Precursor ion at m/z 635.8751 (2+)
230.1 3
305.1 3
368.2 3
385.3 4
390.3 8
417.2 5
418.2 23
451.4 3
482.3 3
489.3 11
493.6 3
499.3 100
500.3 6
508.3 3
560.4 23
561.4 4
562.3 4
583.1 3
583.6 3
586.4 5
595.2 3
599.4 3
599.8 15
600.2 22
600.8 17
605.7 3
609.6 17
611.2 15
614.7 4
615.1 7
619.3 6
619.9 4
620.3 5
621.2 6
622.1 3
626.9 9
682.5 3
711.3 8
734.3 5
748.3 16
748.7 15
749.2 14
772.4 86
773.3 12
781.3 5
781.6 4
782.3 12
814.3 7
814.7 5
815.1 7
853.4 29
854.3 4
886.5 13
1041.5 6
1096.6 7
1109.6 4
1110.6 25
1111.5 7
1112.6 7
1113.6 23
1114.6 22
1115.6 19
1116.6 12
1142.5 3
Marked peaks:
385.3	y(3) +PLR
499.3	y(4) +N
711.3	y(6) +PD
782.3	y(7) +A
853.4	y(8) +A
418.2	b(1) +(tmtpro)-I
489.3	b(2) +A
560.4	b(3) +A
772.4	b(5) +PD
886.5	b(6) +N
1096.6	b(8) +PL
368.2	y(3)-NH3
482.3	y(4)-NH3
390.3	a(1)
626.9	prec-H2O++
500.3	y(4) iso1
561.4	b(3) iso1
773.3	b(5) iso1
854.3	y(8) iso1
Top candidate: (tmtpro)-IAAPDNPLR [very high]
PTMs: a TMTpro tag on the N-terminus; Precursor error: -0.7 ppm; Matched intensity: 50%; Backbone bonds with an ion: 6 of 8; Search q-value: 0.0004; Protein: Putative DNA-binding protein (KY5_3491, A0A291Q9Y5); Position in protein: 158-166; Taxon: Streptomyces formicae; Observed mass: 1269.736 Da

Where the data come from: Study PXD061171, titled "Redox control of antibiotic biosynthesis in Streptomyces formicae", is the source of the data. Species: Streptomyces formicae. Experimental condition: material: whole-cell biomass; medium: SFM agar; time: 5 days growth. Digest: trypsin. Precursors were fragmented using CID; instrument: Orbitrap Eclipse. Expect fragment mass errors of up to 0.5 m/z.